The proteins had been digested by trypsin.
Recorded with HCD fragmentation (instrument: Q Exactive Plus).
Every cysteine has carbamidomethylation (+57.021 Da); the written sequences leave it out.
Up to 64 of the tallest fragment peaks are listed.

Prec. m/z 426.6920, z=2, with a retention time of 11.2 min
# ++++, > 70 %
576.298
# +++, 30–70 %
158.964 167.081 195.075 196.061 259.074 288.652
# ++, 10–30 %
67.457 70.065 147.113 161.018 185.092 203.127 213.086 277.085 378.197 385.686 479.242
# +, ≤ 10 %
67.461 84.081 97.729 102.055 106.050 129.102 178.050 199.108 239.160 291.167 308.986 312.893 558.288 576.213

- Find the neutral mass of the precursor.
  851.369 Da, where the mass equals 2 times (m/z − 1.00728).

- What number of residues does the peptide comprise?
  8 residues in total.

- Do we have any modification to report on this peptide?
  Yes, as follows: oxidation on M2.

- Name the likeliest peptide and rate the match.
  EM[Oxidation]PTSGSK
Estimated confidence: 0.99

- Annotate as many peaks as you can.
  imm(P) 70.065
imm(K-NH3) 84.081
a1 102.055
y1-H2O 129.102
y1 147.113
PT internal 199.108
b2-CH4SO 213.086
b2-H2O 259.074
b2 277.085
y6++ 288.652
y3 291.167
y4 378.197
y5 479.242
y6-H2O 558.288
y6 576.298

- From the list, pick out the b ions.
  b2.

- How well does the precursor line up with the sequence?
  Calculated m/z 426.6920 implies an error of 0.0 ppm.